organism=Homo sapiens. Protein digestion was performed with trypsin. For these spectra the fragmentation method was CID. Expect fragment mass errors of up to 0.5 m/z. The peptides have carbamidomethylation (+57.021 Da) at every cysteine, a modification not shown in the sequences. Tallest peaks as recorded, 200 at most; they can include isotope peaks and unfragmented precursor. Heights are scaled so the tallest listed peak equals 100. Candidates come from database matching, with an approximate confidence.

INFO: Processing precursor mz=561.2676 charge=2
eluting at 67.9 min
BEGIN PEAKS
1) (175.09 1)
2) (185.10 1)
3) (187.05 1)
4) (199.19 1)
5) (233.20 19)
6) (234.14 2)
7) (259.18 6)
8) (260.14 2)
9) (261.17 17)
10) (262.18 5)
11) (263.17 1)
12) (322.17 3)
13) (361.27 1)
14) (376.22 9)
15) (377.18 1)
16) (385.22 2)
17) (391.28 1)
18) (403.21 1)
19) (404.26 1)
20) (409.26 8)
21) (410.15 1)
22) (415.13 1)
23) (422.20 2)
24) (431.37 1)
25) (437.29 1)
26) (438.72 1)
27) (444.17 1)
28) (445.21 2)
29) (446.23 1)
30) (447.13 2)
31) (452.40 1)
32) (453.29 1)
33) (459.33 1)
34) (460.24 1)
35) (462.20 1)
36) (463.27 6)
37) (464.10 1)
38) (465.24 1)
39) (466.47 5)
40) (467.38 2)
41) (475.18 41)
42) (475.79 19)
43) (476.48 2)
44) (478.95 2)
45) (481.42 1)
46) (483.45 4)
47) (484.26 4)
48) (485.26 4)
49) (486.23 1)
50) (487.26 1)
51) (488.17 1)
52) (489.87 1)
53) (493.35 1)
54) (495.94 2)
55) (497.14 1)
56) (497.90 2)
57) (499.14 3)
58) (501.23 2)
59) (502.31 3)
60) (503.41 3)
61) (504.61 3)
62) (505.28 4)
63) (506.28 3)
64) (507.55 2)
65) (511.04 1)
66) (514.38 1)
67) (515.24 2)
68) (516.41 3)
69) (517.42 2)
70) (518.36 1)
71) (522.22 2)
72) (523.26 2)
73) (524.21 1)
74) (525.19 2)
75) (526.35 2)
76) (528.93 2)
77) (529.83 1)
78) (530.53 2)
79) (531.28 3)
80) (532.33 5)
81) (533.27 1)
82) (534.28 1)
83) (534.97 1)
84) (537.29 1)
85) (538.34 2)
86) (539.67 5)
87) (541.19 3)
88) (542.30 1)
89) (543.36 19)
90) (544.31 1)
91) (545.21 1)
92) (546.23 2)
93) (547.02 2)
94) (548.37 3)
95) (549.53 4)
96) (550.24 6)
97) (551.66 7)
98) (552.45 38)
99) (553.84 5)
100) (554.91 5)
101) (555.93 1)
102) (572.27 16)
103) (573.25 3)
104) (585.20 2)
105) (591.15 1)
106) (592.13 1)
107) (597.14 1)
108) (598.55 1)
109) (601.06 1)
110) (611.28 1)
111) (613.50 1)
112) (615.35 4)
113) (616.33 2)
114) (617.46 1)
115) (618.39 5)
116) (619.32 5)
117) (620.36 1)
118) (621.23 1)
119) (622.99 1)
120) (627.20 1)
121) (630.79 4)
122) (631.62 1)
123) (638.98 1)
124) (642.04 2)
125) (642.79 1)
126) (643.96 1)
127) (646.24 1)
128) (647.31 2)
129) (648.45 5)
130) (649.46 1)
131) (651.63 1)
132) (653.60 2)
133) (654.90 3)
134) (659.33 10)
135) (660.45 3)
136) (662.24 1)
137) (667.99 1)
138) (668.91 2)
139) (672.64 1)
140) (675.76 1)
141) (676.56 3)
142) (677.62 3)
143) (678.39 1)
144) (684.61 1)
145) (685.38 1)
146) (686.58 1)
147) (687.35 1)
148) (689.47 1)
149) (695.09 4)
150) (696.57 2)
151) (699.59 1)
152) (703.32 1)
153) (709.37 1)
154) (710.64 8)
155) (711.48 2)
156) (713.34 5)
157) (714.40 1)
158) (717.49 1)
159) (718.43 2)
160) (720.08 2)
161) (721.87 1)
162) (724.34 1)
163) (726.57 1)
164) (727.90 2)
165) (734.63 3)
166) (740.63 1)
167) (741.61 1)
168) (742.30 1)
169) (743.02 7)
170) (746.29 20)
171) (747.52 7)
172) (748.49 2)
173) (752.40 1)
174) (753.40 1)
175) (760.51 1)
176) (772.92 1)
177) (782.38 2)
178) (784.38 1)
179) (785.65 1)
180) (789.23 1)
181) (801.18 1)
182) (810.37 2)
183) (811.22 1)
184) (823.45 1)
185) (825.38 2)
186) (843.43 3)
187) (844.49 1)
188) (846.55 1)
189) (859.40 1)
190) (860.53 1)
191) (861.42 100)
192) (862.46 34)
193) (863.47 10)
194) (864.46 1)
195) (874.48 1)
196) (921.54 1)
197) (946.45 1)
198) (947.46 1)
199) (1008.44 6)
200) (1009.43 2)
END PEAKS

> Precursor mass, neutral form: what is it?
Multiplying (m/z − 1.00728) by 2 gives a neutral mass of 1120.521 Da.

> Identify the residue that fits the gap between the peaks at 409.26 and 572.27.
Gap: 163.01 | Match: tyrosine (Y) | Residue mass: 163.06

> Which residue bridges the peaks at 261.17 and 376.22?
The spacing of 115.05 matches aspartate (D), whose residue mass is 115.03.

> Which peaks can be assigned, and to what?
m/z 322.17: y2
m/z 409.26: y3
m/z 572.27: y4
m/z 659.33: y5
m/z 746.29: y6
m/z 861.42: y7
m/z 1008.44: y8
m/z 261.17: b2
m/z 376.22: b3
m/z 463.27: b4
m/z 550.24: b5
m/z 713.34: b6
m/z 843.43: y7-H2O
m/z 532.33: b5-H2O
m/z 782.38: b7-H2O
m/z 233.20: a2
m/z 552.45: precursor-H2O²⁺
m/z 377.18: b3 iso1
m/z 410.15: y3 iso1
m/z 464.10: b4 iso1
m/z 533.27: b5-H2O iso1
m/z 573.25: y4 iso1
m/z 660.45: y5 iso1
m/z 714.40: b6 iso1
m/z 844.49: y7-H2O iso1
m/z 862.46: y7 iso1
m/z 1009.43: y8 iso1

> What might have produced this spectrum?
LFDSSYSFR - 99%

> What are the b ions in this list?
b2, b3, b4, b5 and b6.